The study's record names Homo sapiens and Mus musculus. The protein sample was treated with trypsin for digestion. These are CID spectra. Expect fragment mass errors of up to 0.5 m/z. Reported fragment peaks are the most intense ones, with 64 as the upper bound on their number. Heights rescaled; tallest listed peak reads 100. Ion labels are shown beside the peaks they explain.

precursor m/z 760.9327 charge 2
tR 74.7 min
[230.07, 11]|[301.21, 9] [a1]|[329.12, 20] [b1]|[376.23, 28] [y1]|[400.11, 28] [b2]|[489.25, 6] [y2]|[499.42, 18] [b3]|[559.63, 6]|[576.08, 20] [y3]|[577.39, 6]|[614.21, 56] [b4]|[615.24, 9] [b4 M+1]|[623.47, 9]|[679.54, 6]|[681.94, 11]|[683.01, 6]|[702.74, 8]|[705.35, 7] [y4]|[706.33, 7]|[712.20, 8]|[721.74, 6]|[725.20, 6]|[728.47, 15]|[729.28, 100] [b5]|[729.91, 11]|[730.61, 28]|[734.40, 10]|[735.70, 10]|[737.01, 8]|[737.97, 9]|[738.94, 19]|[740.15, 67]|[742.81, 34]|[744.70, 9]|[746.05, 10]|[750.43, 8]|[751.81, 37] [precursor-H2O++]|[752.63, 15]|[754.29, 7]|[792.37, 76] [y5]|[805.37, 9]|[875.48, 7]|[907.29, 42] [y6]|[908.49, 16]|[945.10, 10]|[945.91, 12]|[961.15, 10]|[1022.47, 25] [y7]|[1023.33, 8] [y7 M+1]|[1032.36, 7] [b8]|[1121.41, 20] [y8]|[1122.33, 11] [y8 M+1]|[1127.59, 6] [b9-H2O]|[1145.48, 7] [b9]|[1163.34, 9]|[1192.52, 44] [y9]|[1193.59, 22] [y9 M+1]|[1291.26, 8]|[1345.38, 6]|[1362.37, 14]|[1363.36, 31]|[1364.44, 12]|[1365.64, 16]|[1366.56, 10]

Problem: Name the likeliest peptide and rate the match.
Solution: (+229.16)-VAVDDSESLK(+229.16)
Probability correct: 99%
Alternative assignments: -

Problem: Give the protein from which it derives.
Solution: Ubiquitin carboxyl-terminal hydrolase 34 (Usp34, Q6ZQ93, Mus musculus), residues 1407 to 1416.

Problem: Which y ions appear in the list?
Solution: y1, y2, y3, y4, y5, y6, y7, y8 and y9.